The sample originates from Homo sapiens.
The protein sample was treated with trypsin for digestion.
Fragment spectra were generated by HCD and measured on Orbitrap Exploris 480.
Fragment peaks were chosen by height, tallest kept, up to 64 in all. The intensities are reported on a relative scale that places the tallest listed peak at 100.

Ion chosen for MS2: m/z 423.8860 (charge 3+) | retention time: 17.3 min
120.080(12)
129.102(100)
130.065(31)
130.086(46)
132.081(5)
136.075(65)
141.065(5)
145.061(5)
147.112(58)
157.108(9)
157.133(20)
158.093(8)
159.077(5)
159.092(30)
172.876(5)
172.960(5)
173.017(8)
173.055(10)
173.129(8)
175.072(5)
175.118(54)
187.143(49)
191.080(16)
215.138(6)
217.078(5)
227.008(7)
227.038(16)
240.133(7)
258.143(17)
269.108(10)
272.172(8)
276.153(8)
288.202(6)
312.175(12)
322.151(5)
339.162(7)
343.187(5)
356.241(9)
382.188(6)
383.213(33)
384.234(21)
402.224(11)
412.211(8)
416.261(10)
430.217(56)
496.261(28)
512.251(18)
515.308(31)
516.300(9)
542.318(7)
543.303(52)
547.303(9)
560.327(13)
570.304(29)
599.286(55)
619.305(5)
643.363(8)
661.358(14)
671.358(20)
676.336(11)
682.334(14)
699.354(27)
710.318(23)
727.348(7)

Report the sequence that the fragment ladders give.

Charge 3+ and m/z 423.8860 put the neutral mass of the precursor at 1268.636 Da.

Here is the y series, read from the C-terminus and starting from water plus a proton (19.018):
y1 175.118: +156.100 = R
y2 312.175: +137.057 = H
y3 383.213: +71.038 = A
y4 512.251: +129.038 = E
y5 599.286: +87.035 = S
y6 727.348: +128.062 = Q
Remainder from the last y ion to MH+: 542.30 = an unresolved gap

Beginning at a proton (1.007), read the b ions from the N-terminus:
b2 343.187: +342.180 = tentatively R + W, order unknown
b3 430.217: +87.030 = S
b4 543.303: +113.086 = L/I
b5 671.358: +128.055 = Q

Sequence with mass gaps: [gap 342.180]SLQSEAHR. Any L could be I.

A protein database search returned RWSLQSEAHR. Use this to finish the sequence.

RW accounts for the 342.180 gap (calc. 342.180).
Its calculated mass is 1268.637 Da, and the precursor gives 1268.636.

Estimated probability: 99%
Fragment assignments: 157.108: y1-H2O, 158.093: y1-NH3, 159.092: immonium W, 175.118: y1, 312.175: y2, 343.187: b2, 383.213: y3, 402.224: a3, 412.211: b3-H2O, 430.217: b3, 512.251: y4, 515.308: a4, 543.303: b4, 599.286: y5, 643.363: a5, 671.358: b5, 710.318: y6-NH3, 727.348: y6